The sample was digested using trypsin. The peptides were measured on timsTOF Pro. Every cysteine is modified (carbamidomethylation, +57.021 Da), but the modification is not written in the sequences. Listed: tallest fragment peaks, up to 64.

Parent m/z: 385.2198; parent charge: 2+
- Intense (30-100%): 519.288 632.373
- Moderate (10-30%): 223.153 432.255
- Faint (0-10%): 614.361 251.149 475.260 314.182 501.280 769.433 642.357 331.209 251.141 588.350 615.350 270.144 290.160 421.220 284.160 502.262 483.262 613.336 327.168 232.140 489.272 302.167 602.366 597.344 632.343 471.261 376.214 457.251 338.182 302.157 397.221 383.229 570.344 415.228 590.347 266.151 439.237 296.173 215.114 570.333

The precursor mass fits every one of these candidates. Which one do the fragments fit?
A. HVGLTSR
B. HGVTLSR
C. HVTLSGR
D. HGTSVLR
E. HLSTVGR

The answer is E. b and y ions that find a matching peak: 1 for A, 1 for B, 4 for C, 1 for D and 7 for E.

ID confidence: secure
Fragment annotation: 215.11 [y2-NH3]; 223.15 [a2]; 232.14 [y2]; 251.14 [y5-H2O++]; 251.15 [b2]; 314.18 [y3-NH3]; 331.21 [y3]; 338.18 [b3]; 376.21 [parent-H2O++]; 415.23 [y4-NH3]; 421.22 [b4-H2O]; 432.26 [y4]; 501.28 [y5-H2O]; 502.26 [y5-NH3]; 519.29 [y5]; 614.36 [y6-H2O]; 615.35 [y6-NH3]; 632.37 [y6]; 769.43 [parent]